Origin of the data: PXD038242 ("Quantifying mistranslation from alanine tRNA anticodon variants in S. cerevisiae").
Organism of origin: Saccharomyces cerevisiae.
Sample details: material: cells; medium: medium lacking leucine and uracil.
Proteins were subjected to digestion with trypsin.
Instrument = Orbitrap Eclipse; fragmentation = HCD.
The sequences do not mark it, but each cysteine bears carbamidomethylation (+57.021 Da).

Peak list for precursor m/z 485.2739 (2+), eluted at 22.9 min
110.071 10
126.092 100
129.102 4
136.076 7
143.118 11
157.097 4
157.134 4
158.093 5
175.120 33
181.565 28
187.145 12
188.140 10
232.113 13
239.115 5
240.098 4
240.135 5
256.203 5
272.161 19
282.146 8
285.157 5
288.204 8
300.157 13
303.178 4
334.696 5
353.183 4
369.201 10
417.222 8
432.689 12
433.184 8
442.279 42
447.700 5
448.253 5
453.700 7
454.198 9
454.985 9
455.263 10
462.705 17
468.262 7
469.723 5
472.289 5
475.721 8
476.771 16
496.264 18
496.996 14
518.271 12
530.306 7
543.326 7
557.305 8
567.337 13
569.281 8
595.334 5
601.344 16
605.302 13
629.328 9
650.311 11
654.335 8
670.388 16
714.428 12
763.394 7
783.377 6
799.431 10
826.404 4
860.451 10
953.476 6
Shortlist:
* K[+42.0106]EIDPK[+42.0106]R [90%]
Modified residues: acetylation on K1 and acetylation on K6
Monoisotopic mass: 968.5291 Da
Error: +4.3 ppm
Bonds covered: 5 of 6
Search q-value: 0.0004
Measured neutral mass: 968.533 Da
Peak identities:
110.071 10 unknown
126.092 100 immonium K(ac)-NH3
129.102 4 unknown
136.076 7 unknown
143.118 11 a1
157.097 4 unknown
157.134 4 unknown
158.093 5 y1-NH3
175.120 33 y1
181.565 28 unknown
187.145 12 unknown
188.140 10 unknown
232.113 13 unknown
239.115 5 unknown
240.098 4 unknown
240.135 5 unknown
256.203 5 unknown
272.161 19 a2
282.146 8 b2-H2O
285.157 5 unknown
288.204 8 unknown
300.157 13 b2
303.178 4 unknown
334.696 5 unknown
353.183 4 unknown
369.201 10 unknown
417.222 8 unknown
432.689 12 unknown
433.184 8 unknown
442.279 42 y3
447.700 5 unknown
448.253 5 unknown
453.700 7 unknown
454.198 9 unknown
454.985 9 unknown
455.263 10 unknown
462.705 17 unknown
468.262 7 unknown
469.723 5 unknown
472.289 5 unknown
475.721 8 unknown
476.771 16 unknown
496.264 18 unknown
496.996 14 unknown
518.271 12 unknown
530.306 7 unknown
543.326 7 unknown
557.305 8 y4
567.337 13 unknown
569.281 8 unknown
595.334 5 unknown
601.344 16 unknown
605.302 13 unknown
629.328 9 unknown
650.311 11 unknown
654.335 8 unknown
670.388 16 y5
714.428 12 unknown
763.394 7 unknown
783.377 6 unknown
799.431 10 y6
826.404 4 unknown
860.451 10 unknown
953.476 6 unknown